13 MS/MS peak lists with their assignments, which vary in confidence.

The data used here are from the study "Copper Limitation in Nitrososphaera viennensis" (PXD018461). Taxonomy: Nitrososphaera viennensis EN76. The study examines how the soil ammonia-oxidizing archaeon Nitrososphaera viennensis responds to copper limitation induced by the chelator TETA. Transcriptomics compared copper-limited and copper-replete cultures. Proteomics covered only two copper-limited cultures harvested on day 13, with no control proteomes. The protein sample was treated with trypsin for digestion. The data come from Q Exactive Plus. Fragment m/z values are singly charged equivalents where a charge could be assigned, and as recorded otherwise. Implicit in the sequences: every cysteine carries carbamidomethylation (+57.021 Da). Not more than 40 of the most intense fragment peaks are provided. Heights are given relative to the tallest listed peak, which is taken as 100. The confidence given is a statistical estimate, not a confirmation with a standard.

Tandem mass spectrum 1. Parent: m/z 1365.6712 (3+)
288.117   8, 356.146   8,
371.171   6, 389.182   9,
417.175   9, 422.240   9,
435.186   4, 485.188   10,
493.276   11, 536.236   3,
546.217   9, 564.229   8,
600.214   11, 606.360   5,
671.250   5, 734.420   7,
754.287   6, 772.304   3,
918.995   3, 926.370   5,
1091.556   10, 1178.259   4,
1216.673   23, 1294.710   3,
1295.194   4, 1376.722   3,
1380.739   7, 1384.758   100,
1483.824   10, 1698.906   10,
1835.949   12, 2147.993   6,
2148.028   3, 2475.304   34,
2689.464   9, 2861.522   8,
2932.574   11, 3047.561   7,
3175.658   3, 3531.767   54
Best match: EGTFEPEEEDATATIGGAQVQVHSQVPAPSGQIQIAGFAK (confidence 90%)
Formula: C178H276N48O63; Precursor error: +1.2 ppm; Matched intensity: 86%; From protein: Uncharacterized protein (NVIE_001500, A0A060HFG1); Residues: 262-301
Peak annotations: 288.117: b3 | 356.146: internal EPE | 417.175: b4-18 | 422.240: y4 | 435.186: b4 | 485.188: internal EPEE | 493.276: y5 | 536.236: a5 | 546.217: b5-18 | 564.229: b5 | 600.214: internal PEEED | 606.360: y6 | 671.250: internal PEEEDA | 734.420: y7 | 772.304: b7-18 | 1216.673: y12 | 1294.710: y26^2+ | 1380.739: y28^2+ | 1384.758: y14 | 1483.824: y15 | 1698.906: y17 | 1835.949: y18 | 2475.304: y25 | 2689.464: y27 | 2861.522: y29 | 2932.574: y30 | 3047.561: y31 | 3531.767: y35

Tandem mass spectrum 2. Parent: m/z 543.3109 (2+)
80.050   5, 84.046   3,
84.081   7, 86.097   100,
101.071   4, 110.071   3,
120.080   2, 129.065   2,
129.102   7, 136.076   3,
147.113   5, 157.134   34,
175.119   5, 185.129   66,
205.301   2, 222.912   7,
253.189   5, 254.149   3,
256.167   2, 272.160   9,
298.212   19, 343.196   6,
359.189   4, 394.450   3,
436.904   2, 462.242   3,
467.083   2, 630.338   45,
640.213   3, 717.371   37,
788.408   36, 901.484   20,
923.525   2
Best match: LALASPAGVMR (confidence 99%)
Formula: C47H84N14O13S; Precursor error: +0.9 ppm; Matched intensity: 86%; From protein: Putative alpha/beta hydrolase fold protein (NVIE_002500, A0A060HLJ6); Residues: 125-135
Peak annotations: 86.097: immonium L/I | 101.071: internal AG-28 | 129.065: internal AG | 157.134: a2 | 175.119: y1 | 185.129: b2 | 254.149: internal LAS-18 | 256.167: internal ALA | 272.160: internal LAS | 298.212: b3 | 343.196: internal ALAS | 359.189: y7^2+ | 630.338: y6 | 717.371: y7 | 788.408: y8 | 901.484: y9

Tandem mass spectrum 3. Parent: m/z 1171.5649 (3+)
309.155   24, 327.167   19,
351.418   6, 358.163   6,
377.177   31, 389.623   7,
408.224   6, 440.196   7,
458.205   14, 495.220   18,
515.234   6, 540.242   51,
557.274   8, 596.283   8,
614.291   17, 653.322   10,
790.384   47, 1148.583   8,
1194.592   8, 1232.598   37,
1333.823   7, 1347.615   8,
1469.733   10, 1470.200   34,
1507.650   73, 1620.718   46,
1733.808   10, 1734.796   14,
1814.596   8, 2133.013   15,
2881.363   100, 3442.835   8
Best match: VSVGTMGPPNADAALAQAQLICDAEELHLYSDR (confidence 90%)
Formula: C149H238N42O52S2; Precursor error: +0.5 ppm; Matched intensity: 74%; From protein: Putative electron transfer flavoprotein, subunit beta (etfB, A0A060HJ67); Residues: 60-92
Peak annotations: 309.155: internal PPN | 327.167: y5^2+ | 377.177: y3 | 495.220: internal PPNAD | 540.242: y4 | 557.274: b6-18 | 614.291: b7-18 | 653.322: y5 | 790.384: y6 | 1232.598: y10 | 1347.615: y11 | 1507.650: y12 | 1620.718: y13 | 1733.808: y14 | 2881.363: y26

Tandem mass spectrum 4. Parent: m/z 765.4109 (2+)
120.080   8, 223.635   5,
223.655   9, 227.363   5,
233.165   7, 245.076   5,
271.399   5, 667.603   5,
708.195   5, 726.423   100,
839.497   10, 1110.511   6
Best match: FLDEWIPPFLPR (confidence 60%)
Peak annotations: 120.080: immonium F | 233.165: a2 | 245.076: internal DE | 726.423: y6 | 839.497: y7

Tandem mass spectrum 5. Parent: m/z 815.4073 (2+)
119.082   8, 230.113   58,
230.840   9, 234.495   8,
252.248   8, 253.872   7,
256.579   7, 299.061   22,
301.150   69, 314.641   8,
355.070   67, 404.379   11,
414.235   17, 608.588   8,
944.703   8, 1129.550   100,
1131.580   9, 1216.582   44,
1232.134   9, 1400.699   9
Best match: TQALSPDEDVEKAAR (confidence 90%)
Formula: C67H112N20O27; Precursor error: -0.3 ppm; Matched intensity: 61%; From protein: Putative inosine-5'-monophosphate dehydrogenase (NVIE_023640, A0A060HJ75); Residues: 45-59
Peak annotations: 230.113: b2 | 301.150: b3 | 414.235: b4 | 1129.550: y10 | 1216.582: y11 | 1400.699: y13

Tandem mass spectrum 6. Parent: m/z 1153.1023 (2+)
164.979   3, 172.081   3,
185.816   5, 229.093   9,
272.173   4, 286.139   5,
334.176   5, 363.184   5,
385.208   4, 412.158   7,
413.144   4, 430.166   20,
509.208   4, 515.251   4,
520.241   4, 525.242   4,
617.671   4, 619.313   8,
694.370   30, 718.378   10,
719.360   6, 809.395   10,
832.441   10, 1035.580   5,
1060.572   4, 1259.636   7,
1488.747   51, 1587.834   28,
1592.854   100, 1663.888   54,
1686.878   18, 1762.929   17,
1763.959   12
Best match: AYVDGIVVGATQADILNEISEK (confidence 90%)
Formula: C101H165N25O36; Precursor error: +2.2 ppm; Matched intensity: 34%; From protein: Orotidine 5'-phosphate decarboxylase (pyrF, A0A060HKH4); Residues: 172-193
Peak annotations: 286.139: internal DGI | 334.176: b3 | 363.184: y3 | 385.208: internal VDGI | 619.313: b6 | 718.378: b7 | 719.360: y6 | 832.441: y7 | 1060.572: y9 | 1259.636: y11 | 1488.747: y14 | 1587.834: y15 | 1686.878: y16
Another precursor seems to contribute: NNNSIVAPFDVVLLDYRMPK/2 at m/z 1153.10, with 229.093: b2 | 430.166: b4 | 694.370: y5 | 809.395: y6 | 1592.854: y13 | 1663.888: y14

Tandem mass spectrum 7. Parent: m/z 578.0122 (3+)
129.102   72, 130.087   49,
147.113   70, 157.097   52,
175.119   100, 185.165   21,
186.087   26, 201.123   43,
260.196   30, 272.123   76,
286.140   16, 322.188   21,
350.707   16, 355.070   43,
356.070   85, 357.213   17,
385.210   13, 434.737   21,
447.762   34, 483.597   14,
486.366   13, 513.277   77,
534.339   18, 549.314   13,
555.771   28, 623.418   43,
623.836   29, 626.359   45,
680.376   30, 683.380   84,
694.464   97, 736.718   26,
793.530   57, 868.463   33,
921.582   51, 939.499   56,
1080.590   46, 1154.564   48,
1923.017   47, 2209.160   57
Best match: LRQDLGQGAVAHLILK (confidence 99%)
Formula: C77H134N24O21; Precursor error: -0.4 ppm; Matched intensity: 54%; From protein: Putative dephospho-CoA kinase, CoaE (NVIE_025120, A0A060HTJ2); Residues: 63-78
Peak annotations: 129.102: y1-18 | 130.087: y1-17 | 147.113: y1 | 186.087: internal GQ | 260.196: y2 | 286.140: internal DLG | 322.188: internal AHL | 434.737: b8^2+ | 486.366: y4 | 513.277: b4 | 623.418: y5 | 623.836: b12^2+ | 626.359: b5 | 680.376: b13^2+ | 683.380: b6 | 694.464: y6 | 793.530: y7 | 868.463: b8 | 921.582: y9 | 939.499: b9

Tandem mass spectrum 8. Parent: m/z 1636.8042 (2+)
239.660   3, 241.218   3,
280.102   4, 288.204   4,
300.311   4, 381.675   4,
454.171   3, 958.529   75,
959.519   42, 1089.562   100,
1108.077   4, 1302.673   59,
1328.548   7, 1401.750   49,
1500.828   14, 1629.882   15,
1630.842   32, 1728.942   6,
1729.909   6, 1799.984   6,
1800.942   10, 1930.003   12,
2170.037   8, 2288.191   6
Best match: QLVEQCDLTQEEAVEVVNVMPTTLEELR (confidence 90%)
Formula: C138H230N36O51S2; Precursor error: -0.4 ppm; Matched intensity: 69%; From protein: DNA-directed RNA polymerase subunit Rpo4 (rpoF, A0A060HPQ3); Residues: 55-82
Peak annotations: 288.204: y2 | 958.529: y8 | 1089.562: y9 | 1302.673: y11 | 1401.750: y12 | 1500.828: y13 | 1629.882: y14 | 1728.942: y15 | 1799.984: y16

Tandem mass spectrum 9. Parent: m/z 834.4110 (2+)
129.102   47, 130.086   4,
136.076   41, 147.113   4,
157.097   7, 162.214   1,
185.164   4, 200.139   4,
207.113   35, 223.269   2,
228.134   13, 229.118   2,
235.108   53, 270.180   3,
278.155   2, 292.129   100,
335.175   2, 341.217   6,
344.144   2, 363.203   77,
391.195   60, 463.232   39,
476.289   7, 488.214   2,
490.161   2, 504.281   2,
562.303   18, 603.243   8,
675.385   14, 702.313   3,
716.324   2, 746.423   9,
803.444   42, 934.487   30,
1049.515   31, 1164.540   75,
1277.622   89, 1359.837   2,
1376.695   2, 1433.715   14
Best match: YAGVIDDMGALVAGGMK (confidence 99%)
Formula: C72H118N18O23S2; Precursor error: +0.9 ppm; Matched intensity: 97%; From protein: Roadblock/LAMTOR2 domain-containing protein (NVIE_023410, A0A060HN49); Residues: 19-35
Peak annotations: 129.102: y1-18 | 130.086: y1-17 | 136.076: immonium Y | 147.113: y1 | 157.097: internal GV | 207.113: a2 | 228.134: internal AGV | 229.118: internal ID | 235.108: b2 | 270.180: internal GVI | 278.155: y2 | 292.129: b3 | 335.175: y3 | 341.217: internal AGVI | 344.144: internal IDD | 363.203: a4 | 391.195: b4 | 463.232: y5 | 476.289: a5 | 504.281: b5 | 562.303: y6 | 675.385: y7 | 716.324: b7-18 | 746.423: y8 | 803.444: y9 | 934.487: y10 | 1049.515: y11 | 1164.540: y12 | 1277.622: y13 | 1376.695: y14 | 1433.715: y15

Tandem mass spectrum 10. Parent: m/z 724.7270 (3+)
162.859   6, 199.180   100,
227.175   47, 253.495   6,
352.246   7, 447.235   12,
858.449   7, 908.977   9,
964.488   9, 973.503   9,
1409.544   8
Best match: LIETGSALGREEVLEKHYK (confidence 60%)
Peak annotations: 199.180: a2 | 227.175: b2 | 447.235: y3 | 858.449: y15^2+ | 908.977: y16^2+ | 964.488: y17-18^2+ | 973.503: y17^2+

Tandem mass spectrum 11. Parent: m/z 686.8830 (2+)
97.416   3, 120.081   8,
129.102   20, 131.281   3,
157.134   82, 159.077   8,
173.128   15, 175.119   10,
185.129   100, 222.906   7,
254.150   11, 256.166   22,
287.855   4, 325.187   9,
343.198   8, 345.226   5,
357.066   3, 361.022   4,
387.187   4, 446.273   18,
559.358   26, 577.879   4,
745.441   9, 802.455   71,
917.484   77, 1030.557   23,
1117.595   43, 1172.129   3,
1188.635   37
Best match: ALASLDGWITGLR (confidence 99%)
Formula: C62H101N17O18; Precursor error: +0.3 ppm; Matched intensity: 83%; From protein: Adenosine 5'-phosphosulfate reductase (NVIE_012560, A0A060HFV9); Residues: 135-147
Peak annotations: 157.134: a2 | 159.077: internal AS | 175.119: y1 | 185.129: b2 | 256.166: b3 | 325.187: b4-18 | 343.198: b4 | 345.226: y3 | 387.187: internal ASLD | 446.273: y4 | 559.358: y5 | 745.441: y6 | 802.455: y7 | 917.484: y8 | 1117.595: y10 | 1188.635: y11

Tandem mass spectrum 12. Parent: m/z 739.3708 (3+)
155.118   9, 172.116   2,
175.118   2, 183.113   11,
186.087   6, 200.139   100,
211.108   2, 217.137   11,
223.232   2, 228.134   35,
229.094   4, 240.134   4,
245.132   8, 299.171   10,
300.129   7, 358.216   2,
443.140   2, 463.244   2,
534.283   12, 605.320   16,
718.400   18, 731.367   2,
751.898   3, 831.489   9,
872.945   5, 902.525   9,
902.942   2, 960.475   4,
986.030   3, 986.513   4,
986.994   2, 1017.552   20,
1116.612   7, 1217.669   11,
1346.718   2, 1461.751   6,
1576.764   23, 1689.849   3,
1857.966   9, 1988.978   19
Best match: NIANNLDDETVDALLAACRK (confidence 99%)
Formula: C91H154N28O34S; Precursor error: +0.1 ppm; Matched intensity: 79%; From protein: Oligoendopeptidase, pepF/M3 family (pepF, A0A060HNG9); Residues: 271-290
Peak annotations: 186.087: internal AN | 200.139: a2 | 211.108: b2-17 | 228.134: b2 | 229.094: internal NN | 299.171: b3 | 300.129: internal ANN | 463.244: y3 | 534.283: y4 | 605.320: y5 | 718.400: y6 | 731.367: y13^2+ | 831.489: y7 | 902.525: y8 | 1017.552: y9 | 1116.612: y10 | 1217.669: y11 | 1346.718: y12 | 1461.751: y13 | 1576.764: y14 | 1689.849: y15 | 1988.978: y18

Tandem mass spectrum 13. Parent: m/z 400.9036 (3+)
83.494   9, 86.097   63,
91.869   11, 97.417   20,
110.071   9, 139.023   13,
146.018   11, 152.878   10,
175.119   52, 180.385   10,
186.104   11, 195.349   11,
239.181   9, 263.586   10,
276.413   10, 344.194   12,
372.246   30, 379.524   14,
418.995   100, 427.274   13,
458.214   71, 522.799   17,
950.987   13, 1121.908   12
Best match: RWDVSLIRR (confidence 90%)
Formula: C53H89N19O13; Precursor error: +0.2 ppm; Matched intensity: 46%; From protein: Putative glyceraldehyde-3-phosphate dehydrogenase, phosphorylating (gap, A0A060HNE8); Residues: 198-206
Peak annotations: 86.097: immonium L/I | 175.119: y1 | 372.246: y6^2+ | 427.274: y3-17 | 458.214: b3 | 522.799: y8^2+